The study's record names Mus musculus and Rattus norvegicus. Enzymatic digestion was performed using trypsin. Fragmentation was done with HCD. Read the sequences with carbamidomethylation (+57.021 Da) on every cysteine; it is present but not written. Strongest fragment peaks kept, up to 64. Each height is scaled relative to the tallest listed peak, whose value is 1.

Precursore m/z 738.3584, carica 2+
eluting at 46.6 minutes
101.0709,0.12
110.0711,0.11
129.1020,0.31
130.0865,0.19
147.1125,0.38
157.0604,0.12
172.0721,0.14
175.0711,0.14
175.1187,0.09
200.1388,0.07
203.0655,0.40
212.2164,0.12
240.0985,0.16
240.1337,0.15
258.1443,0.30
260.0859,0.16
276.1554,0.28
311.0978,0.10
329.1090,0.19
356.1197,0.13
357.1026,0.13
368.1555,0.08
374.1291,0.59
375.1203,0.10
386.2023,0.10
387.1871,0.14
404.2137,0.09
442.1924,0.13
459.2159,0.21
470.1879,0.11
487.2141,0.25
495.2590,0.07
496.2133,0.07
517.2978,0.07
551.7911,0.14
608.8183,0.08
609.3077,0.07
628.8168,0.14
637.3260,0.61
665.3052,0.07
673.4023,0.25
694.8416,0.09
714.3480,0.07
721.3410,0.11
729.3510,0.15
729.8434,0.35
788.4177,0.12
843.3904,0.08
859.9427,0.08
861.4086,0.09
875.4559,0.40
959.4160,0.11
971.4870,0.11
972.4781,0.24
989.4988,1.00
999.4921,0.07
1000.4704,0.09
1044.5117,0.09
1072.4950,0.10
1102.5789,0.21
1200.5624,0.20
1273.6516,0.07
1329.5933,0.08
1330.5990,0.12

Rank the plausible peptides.
SDGNINSDRIQEK
Certainty: almost certain, 99%

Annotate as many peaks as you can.
989.4988 (y8), 637.3260 (y11++), 374.1291 (b4), 203.0655 (b2), 875.4559 (y7), 147.1125 (y1), 729.8434 (precursor-NH3++), 129.1020 (y1-H2O), 258.1443 (y2-H2O), 276.1554 (y2), 673.4023 (y5), 487.2141 (b5), 972.4781 (y8-NH3), 1102.5789 (y9), 459.2159 (a5), 1200.5624 (b11), 130.0865 (y1-NH3), 260.0859 (b3), 729.3510 (precursor-H2O++), 551.7911 (y9++), 175.0711 (a2), 628.8168 (y11-NH3++), 172.0721 (GN internal), 387.1871 (y3-NH3), 357.1026 (b4-NH3), 356.1197 (b4-H2O), 1330.5990 (b12 M+1), 788.4177 (y6), 101.0709 (Imm-Q), 470.1879 (b5-NH3), 971.4870 (y8-H2O), 959.4160 (b9), 386.2023 (y3-H2O), 1072.4950 (b10), 1044.5117 (a10), 694.8416 (y12++), 404.2137 (y3), 608.8183 (y10++), 1329.5933 (b12), 517.2978 (y4), 495.2590 (y8++), 665.3052 (b12++), 1273.6516 (y11)

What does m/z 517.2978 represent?
The peak at m/z 517.2978 comes from y4, that is, the last 4 residues (IQEK), charge 1+.

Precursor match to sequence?
The theoretical value, m/z 738.3579, yields a relative error of +0.7 ppm.